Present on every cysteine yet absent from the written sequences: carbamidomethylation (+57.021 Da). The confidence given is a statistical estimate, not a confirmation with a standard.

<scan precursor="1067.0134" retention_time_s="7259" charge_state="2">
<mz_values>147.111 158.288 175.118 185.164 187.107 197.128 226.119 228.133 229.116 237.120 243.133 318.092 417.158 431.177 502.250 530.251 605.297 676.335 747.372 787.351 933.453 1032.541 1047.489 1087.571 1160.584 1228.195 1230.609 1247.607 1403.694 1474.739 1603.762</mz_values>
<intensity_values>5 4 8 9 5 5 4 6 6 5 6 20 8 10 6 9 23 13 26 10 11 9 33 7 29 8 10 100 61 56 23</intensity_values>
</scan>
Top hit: VSDDLEAGVSLNWAAGSNATR
Estimated probability: 0.99
Other candidates: none
Calculated monoisotopic mass: 2132.0134 Da
Error: -0.6 ppm
Explained intensity: 88%
Bonds covered: 14 of 20
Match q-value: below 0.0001
Protein: VDAC2 (MEDL_32492, A0A8S3SPQ5)
Location: 236-256
Order taken from the database: V1-S2, G16-T20
Peak identities: 175.12 y1, 605.30 y6, 676.34 y7, 747.37 y8, 933.45 y9, 1047.49 y10, 1160.58 y11, 1247.61 y12, 1403.69 y14, 1474.74 y15, 1603.76 y16, 187.11 b2, 417.16 b4, 530.25 b5, 787.35 b8, 502.25 a5, 228.13 int. LN, 229.12 int. DL, 243.13 int. LE, 318.09 int. SDD, 431.18 int. SDDL

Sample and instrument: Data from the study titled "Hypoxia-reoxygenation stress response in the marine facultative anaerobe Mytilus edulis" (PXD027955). organism=Mytilus edulis. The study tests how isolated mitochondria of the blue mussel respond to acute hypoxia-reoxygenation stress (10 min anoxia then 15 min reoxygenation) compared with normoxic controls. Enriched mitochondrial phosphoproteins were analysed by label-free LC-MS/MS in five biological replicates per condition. Recorded for this sample: material: digestive gland mitochondria; extract: phosphoprotein enrichment; treatment: hypoxia-reoxygenation (10 min anoxia, 15 min reoxygenation). The digest was prepared with trypsin. Recorded on Q Exactive.